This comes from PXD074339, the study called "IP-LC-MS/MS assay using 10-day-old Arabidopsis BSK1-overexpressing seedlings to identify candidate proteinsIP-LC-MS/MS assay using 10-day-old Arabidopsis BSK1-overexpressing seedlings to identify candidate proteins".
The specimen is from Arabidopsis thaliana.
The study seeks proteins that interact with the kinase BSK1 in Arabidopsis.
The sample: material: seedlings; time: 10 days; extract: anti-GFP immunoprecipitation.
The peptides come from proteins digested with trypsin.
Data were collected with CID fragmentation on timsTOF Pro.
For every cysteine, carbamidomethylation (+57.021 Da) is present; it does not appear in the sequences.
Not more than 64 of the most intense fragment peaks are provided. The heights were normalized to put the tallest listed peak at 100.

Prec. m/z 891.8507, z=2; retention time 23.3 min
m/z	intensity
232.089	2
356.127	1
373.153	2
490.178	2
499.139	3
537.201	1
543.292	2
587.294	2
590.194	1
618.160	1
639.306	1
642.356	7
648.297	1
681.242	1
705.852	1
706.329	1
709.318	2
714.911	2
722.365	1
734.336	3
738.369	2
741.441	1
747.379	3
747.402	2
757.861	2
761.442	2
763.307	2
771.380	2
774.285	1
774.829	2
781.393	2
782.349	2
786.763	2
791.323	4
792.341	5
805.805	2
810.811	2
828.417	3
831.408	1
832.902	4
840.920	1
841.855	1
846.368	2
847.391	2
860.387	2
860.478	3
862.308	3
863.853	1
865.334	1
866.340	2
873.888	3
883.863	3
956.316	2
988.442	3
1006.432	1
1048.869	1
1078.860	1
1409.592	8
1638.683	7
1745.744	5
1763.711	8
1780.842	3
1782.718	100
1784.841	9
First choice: GSGGN(+0.98)CFNCGEVGHMAK
Confidence in the match: leaning
Precursor neutral mass: 1781.687 Da
Marked peaks: 1782.718 (parent); 1409.592 (y12); 1638.683 (y15); 642.356 (y6); 791.323 (y14²⁺); 828.417 (y8); 988.442 (y9); 771.380 (y7); 810.811 (y15-H2O²⁺); 774.285 (b15-H2O²⁺); 356.127 (b5-H2O); 681.242 (b7)